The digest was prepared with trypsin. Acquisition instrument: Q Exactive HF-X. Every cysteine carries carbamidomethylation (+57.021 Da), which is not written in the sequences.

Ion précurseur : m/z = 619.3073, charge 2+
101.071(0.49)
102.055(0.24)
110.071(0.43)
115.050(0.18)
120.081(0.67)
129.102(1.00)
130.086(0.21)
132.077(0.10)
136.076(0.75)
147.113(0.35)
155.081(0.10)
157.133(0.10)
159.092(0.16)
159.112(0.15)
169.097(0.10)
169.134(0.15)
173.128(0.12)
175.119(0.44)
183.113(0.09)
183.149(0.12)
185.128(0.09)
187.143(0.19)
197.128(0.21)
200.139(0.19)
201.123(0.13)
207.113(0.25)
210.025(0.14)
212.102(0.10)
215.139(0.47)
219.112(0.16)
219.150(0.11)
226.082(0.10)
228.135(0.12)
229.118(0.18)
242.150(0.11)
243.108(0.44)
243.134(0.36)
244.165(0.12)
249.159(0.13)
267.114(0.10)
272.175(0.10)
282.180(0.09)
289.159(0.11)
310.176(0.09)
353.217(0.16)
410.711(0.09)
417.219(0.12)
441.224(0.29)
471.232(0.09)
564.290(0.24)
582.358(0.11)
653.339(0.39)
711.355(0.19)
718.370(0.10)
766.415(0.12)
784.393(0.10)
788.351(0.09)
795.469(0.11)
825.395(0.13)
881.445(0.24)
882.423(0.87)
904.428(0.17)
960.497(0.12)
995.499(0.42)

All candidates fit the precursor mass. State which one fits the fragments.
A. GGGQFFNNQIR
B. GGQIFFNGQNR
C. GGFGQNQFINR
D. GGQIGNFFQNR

It's D: GGQIGNFFQNR.

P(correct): 0.99
Matched peaks: 882.423: y7 | 120.081: imm. F | 101.071: imm. Q | 175.119: y1 | 243.108: b3 | 995.499: y8 | 564.290: y4 | 711.355: y5 | 115.050: b2 | 825.395: y6 | 417.219: y3 | 289.159: y2 | 226.082: b3-NH3